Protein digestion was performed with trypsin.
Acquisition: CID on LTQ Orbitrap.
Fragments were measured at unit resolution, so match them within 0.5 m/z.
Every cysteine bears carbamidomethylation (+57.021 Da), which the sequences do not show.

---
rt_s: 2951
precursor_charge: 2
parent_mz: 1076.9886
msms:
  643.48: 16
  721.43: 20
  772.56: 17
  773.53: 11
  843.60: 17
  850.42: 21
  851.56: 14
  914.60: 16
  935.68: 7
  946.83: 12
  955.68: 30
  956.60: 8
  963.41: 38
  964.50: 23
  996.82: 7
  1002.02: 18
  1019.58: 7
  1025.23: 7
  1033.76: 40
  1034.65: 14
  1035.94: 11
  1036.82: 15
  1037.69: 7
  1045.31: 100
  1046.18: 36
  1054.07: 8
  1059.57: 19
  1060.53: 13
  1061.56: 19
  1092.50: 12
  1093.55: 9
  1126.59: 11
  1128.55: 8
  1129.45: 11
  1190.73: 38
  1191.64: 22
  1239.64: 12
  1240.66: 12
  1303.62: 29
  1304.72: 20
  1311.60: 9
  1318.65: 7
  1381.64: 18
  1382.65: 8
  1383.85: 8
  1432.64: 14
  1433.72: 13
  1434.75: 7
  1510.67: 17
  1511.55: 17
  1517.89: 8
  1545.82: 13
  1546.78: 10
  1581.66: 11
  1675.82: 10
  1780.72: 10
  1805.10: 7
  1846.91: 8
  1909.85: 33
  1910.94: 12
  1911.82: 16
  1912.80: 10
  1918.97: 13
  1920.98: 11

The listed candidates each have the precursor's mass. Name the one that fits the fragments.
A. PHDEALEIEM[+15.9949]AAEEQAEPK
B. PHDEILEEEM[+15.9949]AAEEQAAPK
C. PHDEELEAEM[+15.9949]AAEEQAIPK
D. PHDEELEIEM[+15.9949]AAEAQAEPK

D, namely PHDEELEIEM[+15.9949]AAEAQAEPK. Matched b and y fragment ions: 6 for A, 14 for B, 10 for C and 22 for D.

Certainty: near certain
Peak labels:
643.48,y6
721.43,b6
772.56,y7
843.60,y8
850.42,b7
851.56,b7 iso1
914.60,y9
935.68,a8
955.68,b17 2+
963.41,b8
964.50,b8 iso1
1019.58,y18-H2O 2+
1061.56,y10
1092.50,b9
1093.55,b9 iso1
1190.73,y11
1191.64,y11 iso1
1239.64,b10
1303.62,y12
1304.72,y12 iso1
1381.64,b12
1382.65,b12 iso1
1432.64,y13
1433.72,y13 iso1
1510.67,b13
1511.55,b13 iso1
1545.82,y14
1546.78,y14 iso1
1581.66,b14
1780.72,b16
1909.85,b17
1910.94,b17 iso1
1918.97,y17